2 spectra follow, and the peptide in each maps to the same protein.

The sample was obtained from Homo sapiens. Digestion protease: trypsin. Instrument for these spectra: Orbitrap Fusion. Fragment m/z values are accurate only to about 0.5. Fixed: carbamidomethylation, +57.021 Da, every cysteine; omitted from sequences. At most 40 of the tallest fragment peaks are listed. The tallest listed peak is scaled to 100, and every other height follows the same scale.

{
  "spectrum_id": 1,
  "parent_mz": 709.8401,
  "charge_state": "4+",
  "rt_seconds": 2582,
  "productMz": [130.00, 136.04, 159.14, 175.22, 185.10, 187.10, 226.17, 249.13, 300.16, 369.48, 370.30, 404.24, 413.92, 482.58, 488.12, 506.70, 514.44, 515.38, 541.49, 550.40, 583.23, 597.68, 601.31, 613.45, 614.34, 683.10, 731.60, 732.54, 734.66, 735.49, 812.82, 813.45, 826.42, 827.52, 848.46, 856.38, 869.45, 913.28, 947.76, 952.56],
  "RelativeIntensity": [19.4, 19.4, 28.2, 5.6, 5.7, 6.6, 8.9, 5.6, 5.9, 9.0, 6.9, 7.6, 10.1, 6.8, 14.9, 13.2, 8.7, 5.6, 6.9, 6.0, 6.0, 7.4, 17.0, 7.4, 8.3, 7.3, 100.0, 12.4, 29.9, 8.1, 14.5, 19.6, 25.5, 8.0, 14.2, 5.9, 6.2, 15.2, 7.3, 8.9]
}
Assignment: ERADEPQWSLYPSDSQVSEEVKTR
Assignment confidence: high, 99%
Competing matches: none in contention
Annotation: 175.22 = y1; 404.24 = y3; 848.46 = y7; 947.76 = y8; 683.10 = y12^2; 731.60 = y13^2; 488.12 = y13^3; 812.82 = y14^2; 869.45 = y15^2; 913.28 = y16^2; 601.31 = b5; 826.42 = b7; 413.92 = b7^2; 506.70 = b8^2; 550.40 = b9^2; 614.34 = y5-H2O; 583.23 = b5-H2O; 136.04 = immonium Y; 159.14 = immonium W; 827.52 = b7 M+1

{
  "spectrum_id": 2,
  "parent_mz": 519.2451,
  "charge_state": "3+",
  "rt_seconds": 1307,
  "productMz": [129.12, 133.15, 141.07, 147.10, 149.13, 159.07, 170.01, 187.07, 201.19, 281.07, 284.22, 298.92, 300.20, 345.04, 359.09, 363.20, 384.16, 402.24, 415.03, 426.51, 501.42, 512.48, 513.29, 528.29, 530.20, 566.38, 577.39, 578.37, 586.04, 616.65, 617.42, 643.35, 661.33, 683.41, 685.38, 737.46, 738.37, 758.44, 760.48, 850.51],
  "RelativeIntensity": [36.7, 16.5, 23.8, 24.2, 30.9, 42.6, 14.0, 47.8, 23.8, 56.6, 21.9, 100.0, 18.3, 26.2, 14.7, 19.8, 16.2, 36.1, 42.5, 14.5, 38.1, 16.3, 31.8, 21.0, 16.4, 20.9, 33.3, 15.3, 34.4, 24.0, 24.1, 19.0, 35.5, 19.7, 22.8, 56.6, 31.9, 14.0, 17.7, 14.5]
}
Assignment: GEAGAPGEEDIQGPTK
Assignment confidence: high, 99%
Competing matches: none in contention
Annotation: 147.10 = y1; 345.04 = y3; 402.24 = y4; 530.20 = y5; 643.35 = y6; 758.44 = y7; 586.04 = y11^2; 685.38 = y14^2; 187.07 = b2; 129.12 = y1-H2O; 384.16 = y4-H2O; 528.29 = y10-H2O^2; 159.07 = a2

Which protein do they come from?
Secretogranin-1 (CHGB, P05060).

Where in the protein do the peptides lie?
GEAGAPGEEDIQGPTK (102-117), ERADEPQWSLYPSDSQVSEEVKTR (132-155).

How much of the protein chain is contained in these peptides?
40 of 677 residues, which is 6%.